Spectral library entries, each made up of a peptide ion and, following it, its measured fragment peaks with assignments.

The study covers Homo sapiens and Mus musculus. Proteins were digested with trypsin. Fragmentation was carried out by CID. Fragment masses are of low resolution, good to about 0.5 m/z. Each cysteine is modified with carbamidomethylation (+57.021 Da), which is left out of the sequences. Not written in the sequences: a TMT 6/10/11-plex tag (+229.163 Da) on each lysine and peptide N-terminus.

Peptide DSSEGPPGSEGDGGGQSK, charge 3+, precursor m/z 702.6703
372.3 = 49, 375.1 = 59, 376.2 = 593 [y1], 377.3 = 46 [y1 M+1], 381.6 = 44 [y6++], 450.2 = 94 [b7++], 459.4 = 58, 463.1 = 827 [y2], 464.3 = 179, 467.8 = 192 [y8++]
472.2 = 51, 478.5 = 82, 504.3 = 60, 513.4 = 64, 519.3 = 63 [b3], 522.2 = 128 [b9++], 532.4 = 71 [y9++], 577.8 = 109 [b10-H2O++], 587.2 = 124 [b10++], 591.4 = 121 [y3]
630.4 = 117, 633.5 = 54, 647.5 = 45, 648.2 = 568 [b4 or y4], 649.3 = 127, 652.7 = 77 [y12++], 663.9 = 82 [b12-H2O++], 669.9 = 52, 670.9 = 55, 672.6 = 92 [b12++]
683.1 = 52, 685.0 = 281, 687.1 = 74, 688.2 = 51, 690.8 = 999, 691.8 = 196, 692.7 = 153, 693.6 = 53, 696.7 = 326 [precursor-H2O+++], 721.0 = 251
730.1 = 575 [y14++ or b14++], 749.4 = 46 [b15-H2O++], 758.5 = 154 [b15++], 762.4 = 83 [y6], 767.1 = 46, 794.0 = 124, 802.3 = 68 [b6], 811.4 = 55, 813.7 = 330, 822.7 = 681 [b16++]
848.3 = 86, 856.9 = 193 [b17-H2O++], 857.8 = 81, 866.2 = 791 [b17++], 934.4 = 134 [y8], 939.2 = 72, 940.4 = 55, 956.6 = 75, 996.4 = 56, 1043.3 = 80 [b9]
1063.4 = 67 [y9], 1172.4 = 220 [b10], 1229.6 = 56 [b11], 1344.1 = 54
Match confidence: 0.99

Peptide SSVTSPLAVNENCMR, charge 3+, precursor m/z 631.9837
306.2 = 73 [y2], 317.1 = 226 [b1], 376.3 = 80, 394.8 = 71, 451.4 = 202 [b7++], 453.0 = 75, 461.5 = 63 [y7++], 486.9 = 999 [b8++], 488.0 = 172, 536.2 = 519 [b9++]
536.9 = 307, 546.1 = 78, 564.1 = 102, 569.9 = 117, 570.7 = 104, 580.1 = 176 [y4], 583.1 = 160, 593.4 = 157 [b10++ or y10-H2O++], 596.0 = 123, 600.3 = 101
601.1 = 81, 602.0 = 163, 603.0 = 92, 604.2 = 66, 605.6 = 105, 607.2 = 168, 609.9 = 120, 611.3 = 127, 614.6 = 99, 616.3 = 146
619.9 = 83, 620.6 = 343, 621.6 = 184, 623.3 = 440, 626.5 = 473, 657.3 = 103, 658.2 = 296, 659.3 = 80, 671.6 = 63, 691.4 = 122 [b5]
692.3 = 99, 709.2 = 142 [y5], 710.1 = 71 [y5 M+1], 711.0 = 70, 760.2 = 63, 795.0 = 158 [b13++], 797.5 = 75, 806.2 = 109 [y6-NH3], 807.4 = 104, 815.2 = 84
823.3 = 268 [y6], 824.3 = 193, 825.3 = 64, 860.5 = 65 [b14++], 905.2 = 101, 906.3 = 126, 922.3 = 140 [y7], 923.7 = 84, 947.3 = 83, 972.3 = 73 [b8]
973.1 = 117, 974.1 = 93, 1071.6 = 66 [b9], 1072.5 = 77
Match confidence: 0.99